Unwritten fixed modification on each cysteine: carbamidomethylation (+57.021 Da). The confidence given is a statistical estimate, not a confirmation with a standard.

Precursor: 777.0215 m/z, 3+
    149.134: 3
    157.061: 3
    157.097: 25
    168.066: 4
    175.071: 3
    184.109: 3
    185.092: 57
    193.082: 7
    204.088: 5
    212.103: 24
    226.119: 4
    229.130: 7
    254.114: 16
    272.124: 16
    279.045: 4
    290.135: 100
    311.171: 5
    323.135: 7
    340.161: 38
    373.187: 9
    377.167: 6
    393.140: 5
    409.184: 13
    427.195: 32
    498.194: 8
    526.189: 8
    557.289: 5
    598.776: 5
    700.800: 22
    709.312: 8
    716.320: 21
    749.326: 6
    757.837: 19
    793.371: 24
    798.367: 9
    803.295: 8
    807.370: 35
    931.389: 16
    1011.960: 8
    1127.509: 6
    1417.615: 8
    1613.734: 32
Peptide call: TDDGHGGYKPFQNPVPNQSPSS
Estimated probability: 0.90
Elemental formula: C100H145N29O36 | Calculated monoisotopic mass: 2328.0407 Da | Error: +0.8 ppm | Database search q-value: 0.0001 | Order not shown by the fragments: T1-H5, G6-Y8, P10-N13, P16-Q18
Ion assignments: y2 193.082 | y3 290.135 | y4 377.167 | y7 716.320 | b5 526.189 | b8 803.295 | b9 931.389 | b13 1417.615 | b13++ 709.312 | b14++ 757.837 | b15 1613.734 | b15++ 807.370 | y2-H2O 175.071 | y3-H2O 272.124 | y8-NH3 798.367 | b13-NH3++ 700.800 | b14-NH3++ 749.326 | b19-NH3++ 1011.960 | a5 498.194 | internal SP-CO 157.097 | internal NP-CO 184.109 | internal SP 185.092 | internal NP 212.103 | internal NPV 311.171 | internal QNP 340.161 | internal PFQ 373.187 | internal PNQS 427.195

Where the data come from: The study identifies MHC class II peptides from Francisella tularensis presented by mouse bone marrow-derived dendritic cells infected with the LVS strain or its dsbA deletion mutant, with lipopolysaccharide-stimulated uninfected cells as controls. It also compares the proteomes of in vitro cultured LVS and LVS dsbA mutant bacteria by label-free quantitation. There was no protease digestion in this experiment. The mass spectrometer was Q Exactive.